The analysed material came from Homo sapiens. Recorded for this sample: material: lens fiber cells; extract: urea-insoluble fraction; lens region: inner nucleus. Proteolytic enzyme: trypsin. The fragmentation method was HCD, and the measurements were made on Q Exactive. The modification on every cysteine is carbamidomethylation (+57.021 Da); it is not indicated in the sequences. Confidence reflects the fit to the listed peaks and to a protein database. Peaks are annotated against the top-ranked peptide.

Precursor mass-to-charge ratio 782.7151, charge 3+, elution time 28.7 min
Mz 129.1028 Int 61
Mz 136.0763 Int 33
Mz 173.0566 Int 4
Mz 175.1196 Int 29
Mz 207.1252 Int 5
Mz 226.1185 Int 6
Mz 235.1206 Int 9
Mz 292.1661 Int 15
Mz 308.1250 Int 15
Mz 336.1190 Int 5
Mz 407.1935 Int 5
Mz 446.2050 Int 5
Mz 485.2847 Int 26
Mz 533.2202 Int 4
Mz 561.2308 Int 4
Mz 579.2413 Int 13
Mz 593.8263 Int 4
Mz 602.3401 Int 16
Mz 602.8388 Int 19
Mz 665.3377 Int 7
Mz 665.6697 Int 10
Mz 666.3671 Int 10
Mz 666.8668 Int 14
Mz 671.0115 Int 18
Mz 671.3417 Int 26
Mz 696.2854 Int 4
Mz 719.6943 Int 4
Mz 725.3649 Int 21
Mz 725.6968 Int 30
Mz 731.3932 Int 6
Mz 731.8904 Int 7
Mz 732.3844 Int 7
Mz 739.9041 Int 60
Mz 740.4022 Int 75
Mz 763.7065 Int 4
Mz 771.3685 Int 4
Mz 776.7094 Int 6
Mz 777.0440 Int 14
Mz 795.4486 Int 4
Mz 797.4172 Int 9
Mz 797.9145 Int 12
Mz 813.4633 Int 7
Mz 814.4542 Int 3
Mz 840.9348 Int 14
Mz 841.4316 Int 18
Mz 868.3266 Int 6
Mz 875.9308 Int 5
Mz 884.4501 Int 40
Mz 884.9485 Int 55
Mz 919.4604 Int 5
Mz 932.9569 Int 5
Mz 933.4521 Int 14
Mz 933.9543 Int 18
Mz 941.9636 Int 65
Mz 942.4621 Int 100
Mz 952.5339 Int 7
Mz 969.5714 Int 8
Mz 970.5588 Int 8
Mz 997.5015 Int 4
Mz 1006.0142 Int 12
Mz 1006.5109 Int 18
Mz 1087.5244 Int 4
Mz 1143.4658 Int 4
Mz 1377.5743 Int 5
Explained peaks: y17(2+) isotope 942.46 | y13(2+) isotope 740.40 | y17(2+) 941.96 | y13(2+) 739.90 | y16(2+) isotope 884.95 | y16(2+) 884.45 | imm. Y 136.08 | y19(3+) isotope 725.70 | y1 175.12 | y18(3+) isotope 671.34 | y8(2+) 485.28 | y19(3+) 725.36 | y10(2+) isotope 602.84 | y18(3+) 671.01 | y15(2+) isotope 841.43 | y17-17(2+) isotope 933.95 | y18(2+) isotope 1006.51 | y10(2+) 602.34 | internal-YK 292.17 | a3 308.13 | y12(2+) isotope 666.87 | y15(2+) 840.93 | prec-17(3+) 777.04 | y17-17(2+) 933.45 | b5 579.24 | y18(2+) 1006.01 | y14(2+) isotope 797.91 | y12(2+) 666.37 | internal-PH 235.12 | y14(2+) 797.42 | y8 969.57 | y8-17 952.53 | y13-17(2+) isotope 731.89 | y13-17(2+) 731.39 | prec-18(3+) 776.71 | b8 868.33 | internal-PQ 226.12 | internal-DYK 407.19 | y16-17(2+) 875.93 | internal-PH-28 207.13 | y17-18(2+) 932.96 | b3 336.12 | b4-18 446.21 | b13 1377.57 | b2 173.06 | b5-18 561.23 | b11 1143.47 | y18-17(2+) 997.50 | y10-17(2+) 593.83 | y20(3+) 763.71
Proposed sequence: GDYKDSSDFGAPHPQVQSVRR
Probability: 99%
Elemental formula: C100H152N32O34 | Explained intensity: 87% | Backbone bonds with an ion: 12 of 20 | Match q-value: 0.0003